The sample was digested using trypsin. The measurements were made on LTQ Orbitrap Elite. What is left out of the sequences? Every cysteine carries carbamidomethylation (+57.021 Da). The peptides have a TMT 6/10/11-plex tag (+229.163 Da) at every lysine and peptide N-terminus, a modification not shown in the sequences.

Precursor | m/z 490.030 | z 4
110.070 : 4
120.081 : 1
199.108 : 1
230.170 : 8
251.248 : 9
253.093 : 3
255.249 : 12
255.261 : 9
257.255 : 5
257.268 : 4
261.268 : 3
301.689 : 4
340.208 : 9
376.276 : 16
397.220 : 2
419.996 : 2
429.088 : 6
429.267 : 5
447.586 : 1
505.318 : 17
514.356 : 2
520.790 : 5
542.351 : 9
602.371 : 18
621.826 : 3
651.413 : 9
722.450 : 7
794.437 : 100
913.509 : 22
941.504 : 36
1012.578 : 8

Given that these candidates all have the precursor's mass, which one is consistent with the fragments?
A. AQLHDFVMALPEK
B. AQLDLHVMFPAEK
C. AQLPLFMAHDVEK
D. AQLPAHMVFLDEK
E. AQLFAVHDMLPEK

Result: A, AQLHDFVMALPEK. b and y ions matched in the spectrum: 11 for A, 4 for B, 4 for C, 4 for D and 7 for E.

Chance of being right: 99%
Matched peaks: [(110.070, "imm H"), (120.081, "imm F"), (230.170, "tag ion"), (253.093, "internal HD"), (301.689, "y_3++"), (340.208, "b_4++"), (376.276, "y_1"), (429.267, "b_2"), (505.318, "y_2"), (514.356, "a_3"), (520.790, "b_7++"), (542.351, "b_3"), (602.371, "y_3"), (621.826, "b_9++"), (794.437, "b_5"), (913.509, "a_6"), (941.504, "b_6")]